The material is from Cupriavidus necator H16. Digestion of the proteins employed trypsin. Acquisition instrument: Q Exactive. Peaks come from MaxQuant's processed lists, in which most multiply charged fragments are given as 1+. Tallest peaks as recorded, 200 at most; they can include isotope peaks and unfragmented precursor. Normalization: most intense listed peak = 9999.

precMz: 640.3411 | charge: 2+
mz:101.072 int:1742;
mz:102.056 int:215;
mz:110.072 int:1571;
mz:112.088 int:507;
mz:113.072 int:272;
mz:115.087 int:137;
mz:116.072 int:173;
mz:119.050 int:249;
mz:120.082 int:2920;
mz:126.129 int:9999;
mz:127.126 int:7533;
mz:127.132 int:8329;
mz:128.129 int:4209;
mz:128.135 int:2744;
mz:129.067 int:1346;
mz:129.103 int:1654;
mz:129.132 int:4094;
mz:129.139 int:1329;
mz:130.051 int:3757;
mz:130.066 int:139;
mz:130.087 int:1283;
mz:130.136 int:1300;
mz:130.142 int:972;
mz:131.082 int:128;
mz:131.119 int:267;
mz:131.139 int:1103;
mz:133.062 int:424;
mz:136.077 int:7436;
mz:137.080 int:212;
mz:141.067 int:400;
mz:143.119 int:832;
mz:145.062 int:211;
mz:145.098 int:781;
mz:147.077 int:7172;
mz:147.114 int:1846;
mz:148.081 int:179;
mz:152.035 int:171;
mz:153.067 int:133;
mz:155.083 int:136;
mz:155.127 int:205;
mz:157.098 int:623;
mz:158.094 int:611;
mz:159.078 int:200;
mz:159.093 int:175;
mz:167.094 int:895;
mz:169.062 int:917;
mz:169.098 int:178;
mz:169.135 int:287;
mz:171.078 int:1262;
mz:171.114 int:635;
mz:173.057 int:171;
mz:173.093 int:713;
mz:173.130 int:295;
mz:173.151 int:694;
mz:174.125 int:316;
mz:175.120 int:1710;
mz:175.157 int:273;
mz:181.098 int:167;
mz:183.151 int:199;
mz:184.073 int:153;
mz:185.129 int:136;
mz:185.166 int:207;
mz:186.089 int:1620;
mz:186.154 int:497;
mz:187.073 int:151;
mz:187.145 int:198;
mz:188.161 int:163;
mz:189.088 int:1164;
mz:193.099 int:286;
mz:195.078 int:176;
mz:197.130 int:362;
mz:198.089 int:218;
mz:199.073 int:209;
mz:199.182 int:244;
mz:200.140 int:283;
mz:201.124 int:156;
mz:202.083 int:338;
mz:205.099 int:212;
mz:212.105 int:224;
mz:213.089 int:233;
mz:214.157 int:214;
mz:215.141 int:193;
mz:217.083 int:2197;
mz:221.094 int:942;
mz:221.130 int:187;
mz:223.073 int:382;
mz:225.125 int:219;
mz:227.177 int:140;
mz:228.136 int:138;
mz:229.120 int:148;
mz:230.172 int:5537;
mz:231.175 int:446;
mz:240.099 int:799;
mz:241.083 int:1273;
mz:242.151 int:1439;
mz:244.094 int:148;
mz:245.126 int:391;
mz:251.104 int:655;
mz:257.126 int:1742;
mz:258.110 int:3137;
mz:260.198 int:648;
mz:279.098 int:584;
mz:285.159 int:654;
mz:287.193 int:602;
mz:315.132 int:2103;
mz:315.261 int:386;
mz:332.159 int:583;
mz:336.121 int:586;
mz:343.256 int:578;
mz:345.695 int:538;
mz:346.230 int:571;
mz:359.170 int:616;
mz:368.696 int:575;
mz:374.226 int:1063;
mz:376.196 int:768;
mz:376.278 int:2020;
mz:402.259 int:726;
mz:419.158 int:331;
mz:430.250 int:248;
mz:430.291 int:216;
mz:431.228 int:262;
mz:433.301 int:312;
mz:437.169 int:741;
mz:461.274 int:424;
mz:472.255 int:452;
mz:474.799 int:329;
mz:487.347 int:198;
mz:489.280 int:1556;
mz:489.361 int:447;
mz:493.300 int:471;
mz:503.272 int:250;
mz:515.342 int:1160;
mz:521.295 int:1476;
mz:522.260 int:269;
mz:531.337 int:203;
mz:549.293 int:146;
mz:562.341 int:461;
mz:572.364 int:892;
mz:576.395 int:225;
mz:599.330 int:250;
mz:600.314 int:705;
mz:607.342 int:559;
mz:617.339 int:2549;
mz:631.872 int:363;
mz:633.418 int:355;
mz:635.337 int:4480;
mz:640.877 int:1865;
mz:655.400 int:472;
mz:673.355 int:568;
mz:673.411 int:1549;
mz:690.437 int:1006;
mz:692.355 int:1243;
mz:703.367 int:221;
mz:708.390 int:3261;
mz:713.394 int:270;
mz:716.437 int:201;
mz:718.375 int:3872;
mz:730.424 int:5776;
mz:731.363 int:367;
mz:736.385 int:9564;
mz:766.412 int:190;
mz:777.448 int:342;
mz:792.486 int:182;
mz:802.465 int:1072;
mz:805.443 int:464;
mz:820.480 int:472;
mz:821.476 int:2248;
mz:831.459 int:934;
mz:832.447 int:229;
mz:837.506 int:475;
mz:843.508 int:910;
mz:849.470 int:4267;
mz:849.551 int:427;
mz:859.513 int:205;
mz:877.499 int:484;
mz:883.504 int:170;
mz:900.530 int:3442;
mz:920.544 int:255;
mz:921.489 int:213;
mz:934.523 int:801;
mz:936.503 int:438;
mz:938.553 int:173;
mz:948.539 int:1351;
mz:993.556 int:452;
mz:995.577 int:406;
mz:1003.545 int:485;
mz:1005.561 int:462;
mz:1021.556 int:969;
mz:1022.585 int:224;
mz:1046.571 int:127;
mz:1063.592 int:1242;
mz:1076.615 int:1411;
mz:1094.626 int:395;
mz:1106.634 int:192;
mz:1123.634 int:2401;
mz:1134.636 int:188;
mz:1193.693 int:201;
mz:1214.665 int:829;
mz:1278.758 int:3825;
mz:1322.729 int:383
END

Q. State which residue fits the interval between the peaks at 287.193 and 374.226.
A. Spacing 87.033 -> serine (S), residue mass 87.032.

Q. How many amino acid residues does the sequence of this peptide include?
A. Residue count: 10.

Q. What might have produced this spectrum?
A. [+229.1629]-GSFNTIVGQQ (prob. 90%)

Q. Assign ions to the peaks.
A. 101.072 imm Q, 120.082 imm F, 126.129 reporter ion, 127.126 reporter ion, 127.132 reporter ion, 128.129 reporter ion, 128.135 reporter ion, 129.067 y1-H2O, 129.132 reporter ion, 129.139 reporter ion, 130.136 reporter ion, 130.142 reporter ion, 131.139 reporter ion, 147.077 y1, 148.081 y1+i, 230.172 tag ion, 231.175 tag ion+i, 257.126 y2-H2O, 258.110 y2-NH3, 285.159 int. VGQ, 287.193 b1, 315.132 y3-NH3, 332.159 y3, 346.230 a2, 374.226 b2, 431.228 y4, 493.300 a3, 521.295 b3, 607.342 a4, 635.337 b4, 708.390 a5, 718.375 b5-H2O, 736.385 b5, 821.476 a6, 831.459 b6-H2O, 832.447 b6-NH3, 849.470 b6, 920.544 a7, 948.539 b7, 1005.561 b8

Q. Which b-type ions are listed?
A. b1, b2, b3, b4, b5, b6, b7 and b8.

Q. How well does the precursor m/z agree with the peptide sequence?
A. The calculated value is m/z 640.3458, and the resulting error is -7.4 ppm.

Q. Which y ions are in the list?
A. y1, y3 and y4.